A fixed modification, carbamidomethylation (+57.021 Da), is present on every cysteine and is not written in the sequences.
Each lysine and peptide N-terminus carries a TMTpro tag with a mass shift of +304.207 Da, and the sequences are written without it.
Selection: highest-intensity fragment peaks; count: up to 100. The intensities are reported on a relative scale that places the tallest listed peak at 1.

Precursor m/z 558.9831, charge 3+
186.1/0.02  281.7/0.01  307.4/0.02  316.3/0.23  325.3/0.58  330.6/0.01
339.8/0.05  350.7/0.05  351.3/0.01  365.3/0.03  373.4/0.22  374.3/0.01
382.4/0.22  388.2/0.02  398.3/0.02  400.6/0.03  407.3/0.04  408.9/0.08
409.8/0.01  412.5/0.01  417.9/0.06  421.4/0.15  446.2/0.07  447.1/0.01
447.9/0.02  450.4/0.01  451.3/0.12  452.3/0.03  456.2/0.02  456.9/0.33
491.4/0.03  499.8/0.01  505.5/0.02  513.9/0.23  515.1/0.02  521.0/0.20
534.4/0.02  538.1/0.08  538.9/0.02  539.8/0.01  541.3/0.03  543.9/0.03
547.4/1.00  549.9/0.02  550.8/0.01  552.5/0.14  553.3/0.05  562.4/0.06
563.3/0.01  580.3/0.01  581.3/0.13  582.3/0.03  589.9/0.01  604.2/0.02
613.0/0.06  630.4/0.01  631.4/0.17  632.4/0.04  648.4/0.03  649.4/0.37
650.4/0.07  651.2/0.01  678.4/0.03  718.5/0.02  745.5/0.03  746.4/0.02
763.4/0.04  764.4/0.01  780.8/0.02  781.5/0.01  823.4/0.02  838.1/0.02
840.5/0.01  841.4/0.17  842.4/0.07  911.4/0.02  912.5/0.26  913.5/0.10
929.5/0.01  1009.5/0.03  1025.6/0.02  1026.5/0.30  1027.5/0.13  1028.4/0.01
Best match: FEPYANPTK (prob. 99%)
Mods: only the fixed ones; Theoretical neutral mass: 1673.9274 Da; Protein: Heterogeneous nuclear ribonucleoprotein M (HNRNPM, P52272); Residues: 61-69; Organism: Homo sapiens; Observed mass: 1673.927 Da
Explained peaks:
451.3 → y1
552.5 → y2
649.4 → y3
325.3 → y3++
763.4 → y4
382.4 → y4++
417.9 → y5++
547.4 → y7++
452.3 → b1
581.3 → b2
678.4 → b3
841.4 → b4
421.4 → b4++
912.5 → b5
456.9 → b5++
1026.5 → b6
513.9 → b6++
562.4 → b7++
534.4 → y2-H2O
631.4 → y3-H2O
745.5 → y4-H2O
373.4 → y4-H2O++
408.9 → y5-H2O++
447.9 → b5-H2O++
1009.5 → b6-NH3
582.3 → b2 M+1
764.4 → y4 M+1
842.4 → b4 M+1
913.5 → b5 M+1
1027.5 → b6 M+1

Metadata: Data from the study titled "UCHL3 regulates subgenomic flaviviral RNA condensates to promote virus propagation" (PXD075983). Sample from Homo sapiens. Enzyme: trypsin. Acquired on Q Exactive HF with CID. Expect fragment mass errors of up to 0.5 m/z.